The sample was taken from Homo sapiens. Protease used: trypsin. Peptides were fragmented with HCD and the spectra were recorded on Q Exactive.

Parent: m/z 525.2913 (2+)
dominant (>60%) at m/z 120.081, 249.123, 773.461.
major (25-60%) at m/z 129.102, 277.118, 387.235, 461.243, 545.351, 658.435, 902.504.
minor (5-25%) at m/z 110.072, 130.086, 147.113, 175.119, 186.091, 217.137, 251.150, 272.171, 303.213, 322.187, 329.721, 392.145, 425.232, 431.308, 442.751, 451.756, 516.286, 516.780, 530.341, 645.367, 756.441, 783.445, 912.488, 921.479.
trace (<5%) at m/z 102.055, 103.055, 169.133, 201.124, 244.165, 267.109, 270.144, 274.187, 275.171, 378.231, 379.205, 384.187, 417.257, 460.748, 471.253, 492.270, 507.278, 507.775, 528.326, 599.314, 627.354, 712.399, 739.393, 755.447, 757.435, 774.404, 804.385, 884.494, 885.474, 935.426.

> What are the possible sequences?
FEDLNKRK - 0.99

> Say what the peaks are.
147.113 y1, 303.213 y2, 431.308 y3, 545.351 y4, 658.435 y5, 329.721 y5(2+), 773.461 y6, 387.235 y6(2+), 902.504 y7, 451.756 y7(2+), 277.118 b2, 392.145 b3, 129.102 y1-H2O, 130.086 y1-NH3, 528.326 y4-NH3, 755.447 y6-H2O, 756.441 y6-NH3, 378.231 y6-H2O(2+), 884.494 y7-H2O, 442.751 y7-H2O(2+), 249.123 a2, 516.286 parent-H2O(2+), 516.780 parent-NH3(2+), 471.253 int. DLNK, 102.055 imm E, 120.081 imm F

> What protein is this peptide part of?
Guanine nucleotide-binding protein G(i) subunit alpha-1 (GNAI1, P63096), residues 307 to 314 (other genes whose proteins hold it: 1).